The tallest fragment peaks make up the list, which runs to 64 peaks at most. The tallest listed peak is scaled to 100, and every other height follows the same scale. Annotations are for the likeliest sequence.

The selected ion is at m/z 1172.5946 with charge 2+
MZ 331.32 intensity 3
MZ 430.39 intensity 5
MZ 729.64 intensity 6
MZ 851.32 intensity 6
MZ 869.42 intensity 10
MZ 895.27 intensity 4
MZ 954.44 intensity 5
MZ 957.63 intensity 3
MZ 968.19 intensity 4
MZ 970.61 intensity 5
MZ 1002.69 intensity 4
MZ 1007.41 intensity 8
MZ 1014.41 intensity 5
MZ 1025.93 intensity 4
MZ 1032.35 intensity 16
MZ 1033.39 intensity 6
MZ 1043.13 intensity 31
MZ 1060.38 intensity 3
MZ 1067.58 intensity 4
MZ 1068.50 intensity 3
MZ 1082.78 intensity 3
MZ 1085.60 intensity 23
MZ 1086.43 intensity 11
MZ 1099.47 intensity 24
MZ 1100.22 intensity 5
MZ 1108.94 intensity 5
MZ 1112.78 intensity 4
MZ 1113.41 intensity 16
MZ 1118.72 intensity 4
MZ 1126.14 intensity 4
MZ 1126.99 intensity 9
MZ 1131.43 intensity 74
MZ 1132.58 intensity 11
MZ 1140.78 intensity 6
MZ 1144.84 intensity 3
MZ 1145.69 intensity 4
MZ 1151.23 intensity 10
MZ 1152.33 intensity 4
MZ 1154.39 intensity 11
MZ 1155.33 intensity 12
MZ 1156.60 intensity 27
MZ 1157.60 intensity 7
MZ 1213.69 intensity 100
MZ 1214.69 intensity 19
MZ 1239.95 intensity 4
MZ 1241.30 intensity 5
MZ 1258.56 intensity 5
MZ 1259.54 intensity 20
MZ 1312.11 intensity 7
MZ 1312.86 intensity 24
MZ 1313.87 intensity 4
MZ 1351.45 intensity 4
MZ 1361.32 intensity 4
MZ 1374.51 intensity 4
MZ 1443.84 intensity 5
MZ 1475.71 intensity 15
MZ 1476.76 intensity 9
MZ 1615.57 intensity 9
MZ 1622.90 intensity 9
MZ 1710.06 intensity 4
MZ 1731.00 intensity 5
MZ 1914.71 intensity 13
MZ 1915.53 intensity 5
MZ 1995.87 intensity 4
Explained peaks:
331.32: y3 +AIK
430.39: y4 +V
970.61: y9
1085.60: y10 +D
1156.60: y11 +A
1213.69: y12 +G
1312.86: y13 +V
1475.71: y14 +Y
1622.90: y15 +F
1710.06: y16 +S
869.42: b8
1032.35: b9 +Y
1131.43: b10 +V
1259.54: b12 +GA
1374.51: b13 +D
1615.57: b15 +QL
1914.71: b18 +DAL
1067.58: y10-18
851.32: b8-18
1014.41: b9-18
1113.41: b10-18
1995.87: b19-18
1033.39: b9 M+1
1086.43: y10 M+1
1132.58: b10 M+1
1157.60: y11 M+1
1214.69: y12 M+1
1313.87: y13 M+1
1476.76: y14 M+1
1915.53: b18 M+1
Proposed sequence: AAYAEESFYVGADQLDALVAIK
Match confidence: 90%
PTMs: none
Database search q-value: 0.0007
Neutral mass: 2343.175 Da

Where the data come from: Origin (species): Bacteroides thetaiotaomicron. Sample conditions: strain: 3731. Proteins were cut into peptides with trypsin. Mass spectrometer LTQ Orbitrap Classic, fragmentation CID. Low-resolution MS/MS; allow 0.5 m/z on fragment masses.